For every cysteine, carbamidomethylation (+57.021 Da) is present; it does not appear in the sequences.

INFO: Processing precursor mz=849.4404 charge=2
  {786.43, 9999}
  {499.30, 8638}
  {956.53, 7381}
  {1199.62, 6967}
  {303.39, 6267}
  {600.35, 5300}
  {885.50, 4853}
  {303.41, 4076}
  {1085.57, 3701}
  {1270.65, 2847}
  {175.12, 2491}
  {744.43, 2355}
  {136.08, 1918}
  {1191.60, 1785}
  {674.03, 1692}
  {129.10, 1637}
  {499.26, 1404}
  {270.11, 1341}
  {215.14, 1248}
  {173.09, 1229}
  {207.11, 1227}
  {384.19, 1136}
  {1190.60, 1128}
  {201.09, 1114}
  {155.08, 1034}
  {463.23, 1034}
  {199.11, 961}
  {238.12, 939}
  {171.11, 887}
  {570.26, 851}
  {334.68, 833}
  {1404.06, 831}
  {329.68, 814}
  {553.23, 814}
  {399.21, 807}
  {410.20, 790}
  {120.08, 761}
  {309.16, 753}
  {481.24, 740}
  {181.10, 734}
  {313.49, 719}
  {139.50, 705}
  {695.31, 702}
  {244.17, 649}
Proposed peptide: TAGPTANEAVWTPNLR
Confidence: high, 99%
Other possibilities: none
Modified residues: none | Molecular formula: C74H116N22O24 | Protein match: Large ribosomal subunit protein uL3m (mRpL3, Q9VXQ0) | Organism: Drosophila melanogaster | Observed mass: 1696.866 Da
Fragment matches:
b2-H2O: 155.08
internal AV: 171.11
b2: 173.09
y1: 175.12
internal PT-H2O: 181.10
internal PT: 199.11
internal EA: 201.09
b4-H2O: 309.16
internal PTAN: 384.19
b5-H2O: 410.20
b6-H2O: 481.24
y4: 499.30
y5: 600.35
y6: 786.43
y7: 885.50
y8: 956.53
y9: 1085.57
y10: 1199.62
y11: 1270.65

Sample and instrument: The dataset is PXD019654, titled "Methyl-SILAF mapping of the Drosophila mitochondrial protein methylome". Sample organism: Drosophila melanogaster. The study maps mitochondrial protein methylation in Drosophila larvae using stable isotope labelling of amino acids in flies (methyl-SILAF) on holidic food. These runs appear to test whether folate species contribute methyl groups to proteins: larvae were fed heavy-labelled serine and total lysates were compared with a background run. enzyme=trypsin. Fragmentation by HCD.